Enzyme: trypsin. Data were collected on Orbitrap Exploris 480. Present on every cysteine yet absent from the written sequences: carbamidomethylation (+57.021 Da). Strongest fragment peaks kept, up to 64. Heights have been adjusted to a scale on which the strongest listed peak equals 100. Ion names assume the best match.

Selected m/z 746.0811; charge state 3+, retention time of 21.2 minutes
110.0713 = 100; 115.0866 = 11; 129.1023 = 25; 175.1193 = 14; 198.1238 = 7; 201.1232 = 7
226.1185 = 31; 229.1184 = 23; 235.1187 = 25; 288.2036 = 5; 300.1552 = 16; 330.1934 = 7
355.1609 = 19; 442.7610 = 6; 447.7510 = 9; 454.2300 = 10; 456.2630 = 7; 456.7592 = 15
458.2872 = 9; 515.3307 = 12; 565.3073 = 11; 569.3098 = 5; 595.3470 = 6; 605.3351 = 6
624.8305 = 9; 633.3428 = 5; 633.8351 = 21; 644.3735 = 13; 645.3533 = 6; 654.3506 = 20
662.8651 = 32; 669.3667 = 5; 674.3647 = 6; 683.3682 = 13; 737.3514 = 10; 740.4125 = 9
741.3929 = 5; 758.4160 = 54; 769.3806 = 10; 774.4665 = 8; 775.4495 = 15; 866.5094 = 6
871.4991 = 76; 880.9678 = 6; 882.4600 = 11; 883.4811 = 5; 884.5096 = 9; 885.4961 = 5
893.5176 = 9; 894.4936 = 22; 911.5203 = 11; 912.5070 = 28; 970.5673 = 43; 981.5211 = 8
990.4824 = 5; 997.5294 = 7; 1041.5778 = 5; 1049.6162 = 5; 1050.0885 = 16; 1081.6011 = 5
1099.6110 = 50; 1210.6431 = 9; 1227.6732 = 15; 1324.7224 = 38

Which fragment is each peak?
y(1) +R 175.1193
y(2) +L 288.2036
y(4) +NL 515.3307
y(5) +E 644.3735
y(6) +N 758.4160
y(7) +L 871.4991
y(8) +V 970.5673
y(9) +E 1099.6110
y(10) +Q 1227.6732
y(11) +P 1324.7224
y(11)^2 662.8651
y(15)^2 880.9678
y(18)^2 +PIK 1050.0885
b(2) +HP 235.1187
b(8) 912.5070
b(8)^2 456.7592
b(10)^2 +PQ 569.3098
b(11)^2 +E 633.8351
b(12)^2 +V 683.3682
y(6)-NH3 741.3929
y(9)-H2O 1081.6011
y(10)-NH3 1210.6431
y(10)-H2O^2 605.3351
y(11)-NH3^2 654.3506
y(18)-NH3^2 1041.5778
b(3)-H2O 330.1934
b(4)-H2O 458.2872
b(5)-H2O 595.3470
b(8)-H2O 894.4936
b(8)-H2O^2 447.7510
b(11)-H2O^2 624.8305
b(12)-H2O^2 674.3647
a(8) 884.5096
int(PQ-CO) 198.1238
int(EV-CO) 201.1232
int(PQ) 226.1185
int(EV) 229.1184
int(Q[Deamidated]GL) 300.1552
int(PQE) 355.1609
int(PQEV) 454.2300
Imm-H 110.0713

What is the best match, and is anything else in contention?
#1 HPIKHQ[Deamidated]GLPQEVLNENLLR (prob. 95%)

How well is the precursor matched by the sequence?
The m/z calculates to 746.0781, so the error is +4.1 ppm.

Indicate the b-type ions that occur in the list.
b2, b8, b10, b11 and b12.

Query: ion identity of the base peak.
That peak, m/z 110.0713, is Imm-H: the immonium ion of histidine.

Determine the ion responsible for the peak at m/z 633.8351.
That peak, m/z 633.8351, is b(11)^2: the first 11 residues (HPIKHQGLPQE), charge 2+.